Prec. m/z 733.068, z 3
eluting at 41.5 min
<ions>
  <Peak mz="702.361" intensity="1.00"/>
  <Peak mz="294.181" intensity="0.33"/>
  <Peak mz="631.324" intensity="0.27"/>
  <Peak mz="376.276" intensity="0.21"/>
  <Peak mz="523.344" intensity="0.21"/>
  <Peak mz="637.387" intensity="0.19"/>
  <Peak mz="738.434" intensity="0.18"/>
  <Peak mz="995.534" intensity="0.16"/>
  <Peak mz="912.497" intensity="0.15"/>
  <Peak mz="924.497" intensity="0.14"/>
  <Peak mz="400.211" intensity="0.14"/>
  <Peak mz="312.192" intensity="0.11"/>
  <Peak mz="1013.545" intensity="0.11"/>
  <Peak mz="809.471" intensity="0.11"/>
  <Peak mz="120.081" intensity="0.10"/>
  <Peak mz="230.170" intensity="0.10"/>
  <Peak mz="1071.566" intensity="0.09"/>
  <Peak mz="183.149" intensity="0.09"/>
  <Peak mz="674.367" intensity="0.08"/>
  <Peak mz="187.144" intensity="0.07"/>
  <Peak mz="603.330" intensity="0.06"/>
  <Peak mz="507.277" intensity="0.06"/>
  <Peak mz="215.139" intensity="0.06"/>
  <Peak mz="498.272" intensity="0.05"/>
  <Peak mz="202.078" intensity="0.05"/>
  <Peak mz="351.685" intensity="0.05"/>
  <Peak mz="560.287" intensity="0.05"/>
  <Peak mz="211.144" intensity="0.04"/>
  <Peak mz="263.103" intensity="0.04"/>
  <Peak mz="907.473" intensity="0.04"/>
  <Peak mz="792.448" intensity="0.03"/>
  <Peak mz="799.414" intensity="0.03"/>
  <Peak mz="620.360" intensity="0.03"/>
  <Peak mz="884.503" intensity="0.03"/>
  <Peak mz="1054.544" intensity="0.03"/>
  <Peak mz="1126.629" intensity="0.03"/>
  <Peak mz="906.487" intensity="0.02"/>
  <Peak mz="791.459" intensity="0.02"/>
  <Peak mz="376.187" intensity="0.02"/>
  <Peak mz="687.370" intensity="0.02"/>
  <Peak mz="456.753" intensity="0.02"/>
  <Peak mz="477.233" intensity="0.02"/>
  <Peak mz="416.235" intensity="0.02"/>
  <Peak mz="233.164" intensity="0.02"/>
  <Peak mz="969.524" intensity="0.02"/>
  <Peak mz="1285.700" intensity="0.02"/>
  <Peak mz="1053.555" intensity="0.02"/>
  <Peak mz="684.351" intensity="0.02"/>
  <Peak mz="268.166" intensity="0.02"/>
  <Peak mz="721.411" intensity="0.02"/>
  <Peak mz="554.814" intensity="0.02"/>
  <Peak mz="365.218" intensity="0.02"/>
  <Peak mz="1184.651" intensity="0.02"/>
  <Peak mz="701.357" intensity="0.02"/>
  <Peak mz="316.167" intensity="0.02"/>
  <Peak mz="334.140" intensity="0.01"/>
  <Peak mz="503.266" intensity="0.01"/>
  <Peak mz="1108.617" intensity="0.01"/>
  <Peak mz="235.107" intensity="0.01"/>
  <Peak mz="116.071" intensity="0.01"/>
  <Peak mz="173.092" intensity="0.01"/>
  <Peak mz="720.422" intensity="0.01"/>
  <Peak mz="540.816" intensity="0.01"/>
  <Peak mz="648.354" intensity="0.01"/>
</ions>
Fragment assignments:
376.276  y1 +K(tmt)
523.344  y2 +F
637.387  y3 +N
738.434  y4 +T
809.471  y5 +A
924.497  y6 +D
1071.566  y7 +F
1184.651  y8 +L
1285.700  y9 +T
416.235  b2 +(tmt)-GE
503.266  b3 +S
560.287  b4 +G
631.324  b5 +A
702.361  b6 +A
799.414  b7 +P
912.497  b8 +I
1013.545  b9 +T
1126.629  b10 +L
620.360  y3-17
720.422  y4-18
721.411  y4-17
791.459  y5-18
792.448  y5-17
906.487  y6-18
907.473  y6-17
1053.555  y7-18
1054.544  y7-17
684.351  b6-18
995.534  b9-18
1108.617  b10-18
603.330  a5
674.367  a6
884.503  a8
173.092  internal AT
183.149  internal PI-28
187.144  internal IT-28
211.144  internal PI
215.139  internal IT
235.107  internal FD-28
263.103  internal FD
294.181  internal PIT-18
312.192  internal PIT
334.140  internal FDA
376.187  internal LFD
477.233  internal TLFD
687.370  internal PITLFD
120.081  F immonium
230.170  cleaved tag
Likeliest peptide: (tmt)-GESGAAPITLFDATNFK(tmt)
Estimated confidence: near certain
Share of listed intensity explained: 89%

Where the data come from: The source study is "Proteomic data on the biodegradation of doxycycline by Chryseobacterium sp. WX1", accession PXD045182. Sample: Chryseobacterium sp. P567. Recorded for this sample: strain: WX1; material: cells; time: 24 h; medium: doxycycline degradation medium. Enzymatic digestion was performed using trypsin. Precursors were fragmented using HCD; instrument: Orbitrap Exploris 480.